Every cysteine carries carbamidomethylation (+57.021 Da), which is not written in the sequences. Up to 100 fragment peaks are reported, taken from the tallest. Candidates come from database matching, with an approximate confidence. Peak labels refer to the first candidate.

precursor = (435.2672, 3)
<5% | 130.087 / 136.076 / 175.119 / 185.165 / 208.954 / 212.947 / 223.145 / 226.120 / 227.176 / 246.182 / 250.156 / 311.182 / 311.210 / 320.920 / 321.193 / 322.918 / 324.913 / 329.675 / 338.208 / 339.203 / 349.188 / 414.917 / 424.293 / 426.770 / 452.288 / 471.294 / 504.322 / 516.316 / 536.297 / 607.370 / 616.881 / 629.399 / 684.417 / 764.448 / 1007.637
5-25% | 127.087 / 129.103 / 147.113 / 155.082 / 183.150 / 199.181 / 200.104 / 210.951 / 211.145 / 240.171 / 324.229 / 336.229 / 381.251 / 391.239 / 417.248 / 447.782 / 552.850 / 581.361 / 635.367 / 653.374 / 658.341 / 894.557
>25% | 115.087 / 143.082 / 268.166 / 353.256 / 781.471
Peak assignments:
| m/z | ion |
|---|---|
| 147.113 | y1 +K |
| 246.182 | y2 +V |
| 471.294 | y4 +PQ |
| 684.417 | y6 +GR |
| 781.471 | y7 +P |
| 391.239 | y7++ |
| 894.557 | y8 +L |
| 447.782 | y8++ |
| 1007.637 | y9 +L |
| 504.322 | y9++ |
| 552.850 | y10++ +P |
| 581.361 | y11++ +G |
| 616.881 | y12++ +A |
| 143.082 | b2 +AA |
| 200.104 | b3 +G |
| 129.103 | y1-H2O |
| 130.087 | y1-NH3 |
| 764.448 | y7-NH3 |
| 115.087 | a2 |
| 127.087 | GP-CO internal |
| 155.082 | GP internal |
| 183.150 | PL-CO internal |
| 199.181 | LL-CO internal |
| 211.145 | PL internal |
| 226.120 | PQ internal |
| 227.176 | LL internal |
| 268.166 | GPL internal |
| 311.182 | PGR internal |
| 324.229 | PLL internal |
| 339.203 | AGPL internal |
| 381.251 | GPLL internal |
| 536.297 | PGRPQ internal |
| 635.367 | PGRPQV internal |
Peptide candidates:
1) AAGPLLPGRPQVK 99%
PTMs: none
Chemical formula: C59H102N18O15
Theoretical neutral mass: 1302.7772 Da
Precursor error: +2.0 ppm
Neutral mass: 1302.780 Da

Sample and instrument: The biological source of the sample is Homo sapiens. The technique used to fragment the peptides was HCD.